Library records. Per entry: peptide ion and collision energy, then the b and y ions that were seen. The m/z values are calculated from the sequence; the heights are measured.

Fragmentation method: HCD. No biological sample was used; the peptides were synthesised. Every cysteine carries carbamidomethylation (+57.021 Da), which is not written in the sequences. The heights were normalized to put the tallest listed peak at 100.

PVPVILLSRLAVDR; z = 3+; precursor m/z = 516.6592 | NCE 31
pic 175.119 / 4 y(1)
pic 197.128 / 14 b(2)
pic 465.280 / 2 y(8)^2
pic 521.822 / 5 y(9)^2
pic 578.364 / 18 y(10)^2
pic 627.898 / 7 y(11)^2
pic 676.425 / 100 y(12)^2
pic 725.959 / 2 y(13)^2

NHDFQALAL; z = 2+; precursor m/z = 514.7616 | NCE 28
pic 132.102 / 25 y(1)
pic 203.139 / 37 y(2)
pic 252.109 / 4 b(2)
pic 316.223 / 1 y(3)
pic 321.635 / 15 b(5)^2
pic 357.154 / 24 b(6)^2
pic 367.136 / 4 b(3)
pic 413.696 / 6 b(7)^2
pic 514.204 / 5 b(4)
pic 642.263 / 20 b(5)
pic 713.300 / 100 b(6)
pic 826.384 / 39 b(7)
pic 897.421 / 16 b(8)

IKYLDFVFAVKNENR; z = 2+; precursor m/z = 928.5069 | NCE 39
pic 175.119 / 31 y(1)
pic 242.186 / 46 b(2)
pic 289.162 / 51 y(2)
pic 405.250 / 65 b(3)
pic 415.728 / 1 y(7)^2
pic 418.204 / 10 y(3)
pic 489.262 / 5 y(8)^2
pic 518.334 / 6 b(4)
pic 532.247 / 26 y(4)
pic 538.796 / 1 y(9)^2
pic 612.330 / 2 y(10)^2
pic 633.361 / 4 b(5)
pic 660.342 / 37 y(5)
pic 759.411 / 29 y(6)
pic 780.429 / 1 b(6)
pic 830.448 / 51 y(7)
pic 977.516 / 100 y(8)
pic 1076.585 / 53 y(9)
pic 1223.653 / 58 y(10)
pic 1338.680 / 54 y(11)
pic 1451.764 / 28 y(12)
pic 1614.828 / 26 y(13)

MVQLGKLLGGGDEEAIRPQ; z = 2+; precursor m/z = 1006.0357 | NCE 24
pic 147.076 / 17 y(1)
pic 244.129 / 27 y(2)
pic 359.175 / 34 b(3)
pic 400.230 / 34 y(3)
pic 472.259 / 16 b(4)
pic 529.280 / 18 b(5)
pic 584.352 / 12 y(5)
pic 657.375 / 16 b(6)
pic 713.394 / 9 y(6)
pic 741.899 / 14 y(14)^2
pic 770.459 / 53 b(7)
pic 826.952 / 23 y(16)^2
pic 842.437 / 30 y(7)
pic 883.543 / 68 b(8)
pic 884.475 / 68 b(17)^2
pic 890.981 / 33 y(17)^2
pic 940.565 / 20 b(9)
pic 1014.485 / 11 y(9)
pic 1071.506 / 32 y(10)
pic 1128.528 / 100 y(11)
pic 1169.635 / 17 b(12)
pic 1241.612 / 56 y(12)
pic 1354.696 / 57 y(13)
pic 1427.720 / 8 b(14)
pic 1482.791 / 11 y(14)
pic 1539.812 / 31 y(15)
pic 1611.841 / 17 b(16)
pic 1652.897 / 7 y(16)

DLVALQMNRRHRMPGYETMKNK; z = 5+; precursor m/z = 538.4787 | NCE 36
pic 147.113 / 78 y(1)
pic 229.118 / 100 b(2)
pic 260.649 / 6 y(4)^2
pic 261.156 / 78 y(2)
pic 311.173 / 8 y(5)^2
pic 328.187 / 11 b(3)
pic 389.251 / 19 y(3)
pic 520.291 / 11 y(4)
pic 592.647 / 3 b(15)^3
pic 599.330 / 6 b(10)^2
pic 621.339 / 17 y(5)
pic 690.016 / 14 b(17)^3
pic 723.698 / 11 b(18)^3
pic 746.363 / 8 y(12)^2
pic 750.381 / 6 y(6)
pic 764.054 / 6 y(18)^3
pic 767.378 / 17 b(19)^3
pic 787.733 / 6 y(19)^3
pic 810.077 / 6 b(20)^3
pic 913.445 / 3 y(7)

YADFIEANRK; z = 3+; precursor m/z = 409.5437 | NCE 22
pic 147.113 / 1 y(1)
pic 235.108 / 18 b(2)
pic 244.651 / 4 y(4)^2
pic 309.172 / 2 y(5)^2
pic 350.135 / 4 b(3)
pic 365.714 / 10 y(6)^2
pic 417.257 / 3 y(3)
pic 439.248 / 16 y(7)^2
pic 488.294 / 9 y(4)
pic 496.762 / 90 y(8)^2
pic 532.280 / 100 y(9)^2
pic 610.287 / 1 b(5)
pic 617.337 / 19 y(5)
pic 730.421 / 6 y(6)

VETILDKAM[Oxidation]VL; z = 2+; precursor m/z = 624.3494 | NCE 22
pic 132.102 / 7 y(1)
pic 229.118 / 87 b(2)
pic 231.170 / 42 y(2)
pic 330.166 / 45 b(3)
pic 378.206 / 5 y(3)
pic 435.750 / 2 b(8)^2
pic 443.250 / 30 b(4)
pic 449.243 / 3 y(4)
pic 459.770 / 1 y(8)^2
pic 509.268 / 71 b(9)^2
pic 510.294 / 28 y(9)^2
pic 556.334 / 20 b(5)
pic 558.802 / 79 b(10)^2
pic 574.815 / 7 y(10)^2
pic 577.338 / 10 y(5)
pic 671.361 / 12 b(6)
pic 692.365 / 55 y(6)
pic 799.456 / 3 b(7)
pic 805.449 / 100 y(7)
pic 870.493 / 9 b(8)
pic 918.533 / 27 y(8)
pic 1017.529 / 58 b(9)
pic 1019.581 / 84 y(9)
pic 1116.597 / 11 b(10)
pic 1148.623 / 4 y(10)

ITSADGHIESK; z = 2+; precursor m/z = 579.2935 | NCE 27
pic 147.113 / 8 y(1)
pic 215.139 / 52 b(2)
pic 234.145 / 21 y(2)
pic 363.187 / 13 y(3)
pic 428.712 / 2 y(8)^2
pic 472.228 / 47 y(9)^2
pic 476.271 / 7 y(4)
pic 522.751 / 70 y(10)^2
pic 613.330 / 4 y(5)
pic 670.352 / 18 y(6)
pic 682.315 / 11 b(7)
pic 785.379 / 23 y(7)
pic 795.400 / 3 b(8)
pic 856.416 / 19 y(8)
pic 924.442 / 10 b(9)
pic 943.448 / 100 y(9)
pic 1044.496 / 32 y(10)

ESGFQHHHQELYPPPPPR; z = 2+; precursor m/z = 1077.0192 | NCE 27
pic 369.224 / 7 y(3)
pic 466.277 / 9 y(4)
pic 563.330 / 14 y(5)
pic 660.383 / 100 y(6)
pic 686.289 / 19 b(6)
pic 734.378 / 4 y(12)^2
pic 802.908 / 14 y(13)^2
pic 823.348 / 15 b(7)
pic 866.937 / 5 y(14)^2
pic 936.530 / 9 y(8)
pic 960.407 / 12 b(8)
pic 968.982 / 6 y(16)^2
pic 1012.498 / 13 y(17)^2
pic 1065.573 / 9 y(9)
pic 1088.466 / 5 b(9)
pic 1193.631 / 9 y(10)
pic 1217.508 / 4 b(10)
pic 1330.690 / 28 y(11)
pic 1467.749 / 18 y(12)
pic 1493.656 / 34 b(12)
pic 1590.708 / 5 b(13)

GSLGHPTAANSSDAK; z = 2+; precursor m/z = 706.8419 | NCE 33
pic 147.113 / 12 y(1)
pic 218.150 / 26 y(2)
pic 452.225 / 49 b(5)
pic 481.233 / 5 y(10)^2
pic 507.241 / 5 y(5)
pic 549.762 / 9 y(11)^2
pic 578.273 / 5 y(12)^2
pic 634.815 / 5 y(13)^2
pic 678.331 / 4 y(14)^2
pic 692.321 / 5 y(7)
pic 792.400 / 5 b(9)
pic 864.406 / 10 y(9)
pic 961.458 / 100 y(10)
pic 993.475 / 3 b(11)
pic 1195.534 / 16 b(13)
pic 1266.571 / 6 b(14)

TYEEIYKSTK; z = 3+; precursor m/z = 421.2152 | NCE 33
pic 147.113 / 80 y(1)
pic 248.160 / 20 y(2)
pic 265.118 / 77 b(2)
pic 313.679 / 8 y(5)^2
pic 335.193 / 82 y(3)
pic 370.221 / 9 y(6)^2
pic 394.161 / 5 b(3)
pic 434.742 / 9 y(7)^2
pic 463.287 / 57 y(4)
pic 499.264 / 10 y(8)^2
pic 580.795 / 8 y(9)^2
pic 626.351 / 100 y(5)
pic 739.435 / 47 y(6)
pic 868.477 / 36 y(7)
pic 997.520 / 17 y(8)

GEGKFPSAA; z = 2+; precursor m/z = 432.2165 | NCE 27
pic 161.092 / 33 y(2)
pic 187.071 / 44 b(2)
pic 244.093 / 2 b(3)
pic 248.124 / 17 y(3)
pic 308.658 / 2 b(6)^2
pic 345.177 / 35 y(4)
pic 352.174 / 3 b(7)^2
pic 372.188 / 7 b(4)
pic 492.245 / 14 y(5)
pic 519.256 / 18 b(5)
pic 620.340 / 5 y(6)
pic 677.362 / 100 y(7)
pic 703.341 / 26 b(7)
pic 774.378 / 29 b(8)

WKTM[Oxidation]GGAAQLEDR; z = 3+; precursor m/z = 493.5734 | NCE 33
pic 158.094 / 6 b(2)^2
pic 175.119 / 31 y(1)
pic 266.640 / 5 y(4)^2
pic 290.146 / 33 y(2)
pic 315.182 / 3 b(2)
pic 339.157 / 4 b(6)^2
pic 374.676 / 5 b(7)^2
pic 410.195 / 6 b(8)^2
pic 419.188 / 60 y(3)
pic 532.273 / 100 y(4)
pic 563.265 / 3 b(4)
pic 646.817 / 4 y(12)^2
pic 660.331 / 41 y(5)
pic 677.308 / 5 b(6)
pic 731.368 / 22 y(6)
pic 748.345 / 17 b(7)
pic 802.405 / 7 y(7)
pic 819.382 / 9 b(8)
pic 916.448 / 6 y(9)
pic 947.440 / 6 b(9)

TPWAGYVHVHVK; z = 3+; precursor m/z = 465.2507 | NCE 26
pic 147.113 / 23 y(1)
pic 199.108 / 30 b(2)
pic 246.181 / 15 y(2)
pic 310.187 / 18 y(5)^2
pic 359.722 / 8 y(6)^2
pic 383.240 / 15 y(3)
pic 385.187 / 8 b(3)
pic 456.224 / 5 b(4)
pic 456.722 / 5 b(8)^2
pic 469.764 / 40 y(8)^2
pic 482.309 / 25 y(4)
pic 505.283 / 80 y(9)^2
pic 513.246 / 3 b(5)
pic 574.785 / 12 b(10)^2
pic 598.322 / 100 y(10)^2
pic 619.367 / 33 y(5)
pic 624.320 / 5 b(11)^2
pic 646.849 / 33 y(11)^2
pic 676.309 / 8 b(6)
pic 718.436 / 15 y(6)
pic 775.377 / 5 b(7)
pic 881.499 / 5 y(7)
pic 938.521 / 25 y(8)
pic 1009.558 / 18 y(9)